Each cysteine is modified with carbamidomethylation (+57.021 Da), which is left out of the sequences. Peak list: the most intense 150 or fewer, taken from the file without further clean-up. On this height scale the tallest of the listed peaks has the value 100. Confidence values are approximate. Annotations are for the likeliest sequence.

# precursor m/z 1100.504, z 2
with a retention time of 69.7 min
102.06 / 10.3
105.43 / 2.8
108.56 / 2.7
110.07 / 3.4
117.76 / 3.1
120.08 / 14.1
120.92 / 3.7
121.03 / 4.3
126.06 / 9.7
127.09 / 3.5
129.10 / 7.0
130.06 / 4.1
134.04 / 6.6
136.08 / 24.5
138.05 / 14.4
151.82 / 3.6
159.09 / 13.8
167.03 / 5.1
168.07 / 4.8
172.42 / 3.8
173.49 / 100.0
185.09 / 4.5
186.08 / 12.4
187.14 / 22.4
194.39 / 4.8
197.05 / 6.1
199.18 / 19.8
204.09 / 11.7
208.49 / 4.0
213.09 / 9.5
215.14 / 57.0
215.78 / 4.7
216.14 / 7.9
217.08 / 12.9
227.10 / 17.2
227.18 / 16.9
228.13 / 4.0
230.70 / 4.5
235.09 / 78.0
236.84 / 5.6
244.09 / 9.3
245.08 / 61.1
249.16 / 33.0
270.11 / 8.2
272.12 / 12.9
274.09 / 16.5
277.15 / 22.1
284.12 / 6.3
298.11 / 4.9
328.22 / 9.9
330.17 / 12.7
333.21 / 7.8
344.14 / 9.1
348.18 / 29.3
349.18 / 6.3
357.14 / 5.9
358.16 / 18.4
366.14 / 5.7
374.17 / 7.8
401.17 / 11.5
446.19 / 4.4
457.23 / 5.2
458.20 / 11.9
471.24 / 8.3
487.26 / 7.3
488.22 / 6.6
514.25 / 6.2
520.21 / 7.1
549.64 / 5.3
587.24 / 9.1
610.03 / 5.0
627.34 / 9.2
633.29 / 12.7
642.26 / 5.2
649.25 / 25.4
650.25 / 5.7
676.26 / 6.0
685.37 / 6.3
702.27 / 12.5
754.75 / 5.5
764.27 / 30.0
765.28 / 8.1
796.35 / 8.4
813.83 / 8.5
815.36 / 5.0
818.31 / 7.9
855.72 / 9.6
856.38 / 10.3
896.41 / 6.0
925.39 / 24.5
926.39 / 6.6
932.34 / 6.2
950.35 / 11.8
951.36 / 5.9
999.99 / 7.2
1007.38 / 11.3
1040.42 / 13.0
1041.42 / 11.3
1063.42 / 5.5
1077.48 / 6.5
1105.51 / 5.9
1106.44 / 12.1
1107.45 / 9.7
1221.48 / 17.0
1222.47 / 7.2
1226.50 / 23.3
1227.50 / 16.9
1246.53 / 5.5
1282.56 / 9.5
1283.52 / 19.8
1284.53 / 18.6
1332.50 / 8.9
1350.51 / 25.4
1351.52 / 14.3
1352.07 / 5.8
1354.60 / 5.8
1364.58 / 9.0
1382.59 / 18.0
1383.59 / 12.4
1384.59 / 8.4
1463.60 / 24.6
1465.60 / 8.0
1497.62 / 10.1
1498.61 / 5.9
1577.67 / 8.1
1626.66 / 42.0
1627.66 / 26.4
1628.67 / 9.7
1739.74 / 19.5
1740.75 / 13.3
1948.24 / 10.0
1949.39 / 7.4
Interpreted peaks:
134.04 y(1)
235.09 y(2)
348.18 y(3)
277.15 b(2)
633.29 b(6)
796.35 b(7)
925.39 b(8)
1040.42 b(9)
1226.50 b(10)
1283.52 b(11)
1382.59 b(12)
1497.62 b(13)
1626.66 b(14)
1739.74 b(15)
217.08 y(2)-H2O
330.17 y(3)-H2O
685.37 y(6)-H2O
1364.58 b(12)-H2O
249.16 a(2)
1354.60 a(12)
270.11 internal-PDG
272.12 internal-GVD
328.22 internal-IIT
344.14 internal-VDE
357.14 internal-PDGS
358.16 internal-DEL
401.17 internal-GVDE
457.23 internal-VDEL
458.20 internal-DWGV
471.24 internal-DELI
520.21 internal-PDGSY
649.25 internal-PDGSYE
102.06 imm. E
136.08 imm. Y
159.09 imm. W
349.18 y(3) isotope
650.25 internal-PDGSYE isotope
926.39 b(8) isotope
1041.42 b(9) isotope
1227.50 b(10) isotope
1284.53 b(11) isotope
1383.59 b(12) isotope
1384.59 b(12) 2nd isotope
1498.61 b(13) isotope
1627.66 b(14) isotope
1628.67 b(14) 2nd isotope
1740.75 b(15) isotope
Rank 1: YLPDGSYEDWGVDELIITD
Confidence: 99%
Alternative assignments: nothing close
Modified residues: none; Chemical formula: C100H142N20O36; Calculated monoisotopic mass: 2198.9896 Da; Explained intensity: 44%; Bonds covered: 14 of 18; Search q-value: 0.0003; Protein match: DNA-directed RNA polymerases I, II, and III subunit RPABC2 (POLR2F, P61218); Residues: 109-127; Protein's organism: Homo sapiens; Observed mass: 2198.993 Da; Stretches of unproven order: Y1-L2, P3-S6

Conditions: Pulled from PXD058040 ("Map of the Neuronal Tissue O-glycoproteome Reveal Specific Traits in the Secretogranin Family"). Sampled organism(s): Homo sapiens. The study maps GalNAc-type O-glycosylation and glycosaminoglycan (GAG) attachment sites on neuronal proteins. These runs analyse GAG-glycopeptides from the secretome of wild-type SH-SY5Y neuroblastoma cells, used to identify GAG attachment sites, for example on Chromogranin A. Recorded for this sample: strain: SH-SY5Y; material: conditioned culture medium (secretome); genotype: wild type; medium: serum-free RPMI. Digestion was done with trypsin. Fragment spectra were generated by HCD and measured on Orbitrap Fusion.